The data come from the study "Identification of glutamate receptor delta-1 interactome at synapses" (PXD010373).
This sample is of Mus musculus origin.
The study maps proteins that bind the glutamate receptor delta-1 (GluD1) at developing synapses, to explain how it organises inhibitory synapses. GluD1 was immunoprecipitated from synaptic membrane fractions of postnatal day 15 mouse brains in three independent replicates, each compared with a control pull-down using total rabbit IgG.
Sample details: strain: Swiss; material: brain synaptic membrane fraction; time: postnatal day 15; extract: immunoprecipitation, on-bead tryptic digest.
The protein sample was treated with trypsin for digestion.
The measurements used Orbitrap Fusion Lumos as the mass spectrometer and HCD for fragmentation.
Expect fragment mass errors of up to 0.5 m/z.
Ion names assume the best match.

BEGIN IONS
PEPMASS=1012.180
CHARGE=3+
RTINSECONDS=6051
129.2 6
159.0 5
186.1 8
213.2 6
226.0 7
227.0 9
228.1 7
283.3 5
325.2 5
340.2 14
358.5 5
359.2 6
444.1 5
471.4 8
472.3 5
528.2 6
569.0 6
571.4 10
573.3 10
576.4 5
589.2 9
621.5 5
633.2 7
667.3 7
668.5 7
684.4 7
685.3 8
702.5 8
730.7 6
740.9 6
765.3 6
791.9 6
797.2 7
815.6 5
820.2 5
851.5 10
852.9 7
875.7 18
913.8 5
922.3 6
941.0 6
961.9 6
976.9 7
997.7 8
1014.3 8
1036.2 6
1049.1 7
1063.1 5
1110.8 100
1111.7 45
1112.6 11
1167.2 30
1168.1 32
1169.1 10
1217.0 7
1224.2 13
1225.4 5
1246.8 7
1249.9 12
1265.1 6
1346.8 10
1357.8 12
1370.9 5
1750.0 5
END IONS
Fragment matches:
- 129.2: y1-H2O
- 213.2: b2-H2O
- 471.4: y4-H2O
- 571.4: b5-H2O
- 576.4: y5
- 589.2: b5
- 621.5: y11^2+
- 684.4: b6-H2O
- 685.3: b6-NH3 or y12^2+
- 702.5: b6
- 740.9: y20^3+
- 815.6: b7
- 875.7: y16^2+
- 941.0: y17^2+
- 997.7: y18^2+
- 1110.8: y20^2+
- 1167.2: y21^2+
- 1357.8: b25-H2O^2+
- 1750.0: y16
Best candidate: ETLNMLLPEIMPGLIQGYDNSESSVRK (confidence 0.90)
Elemental formula: C131H216N34O44S2
Calculated mass: 3033.5151 Da
Bonds covered: 8 of 26
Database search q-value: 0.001
From protein: CLIP-associating protein 2 (Clasp2, Q8BRT1)
Organism: Mus musculus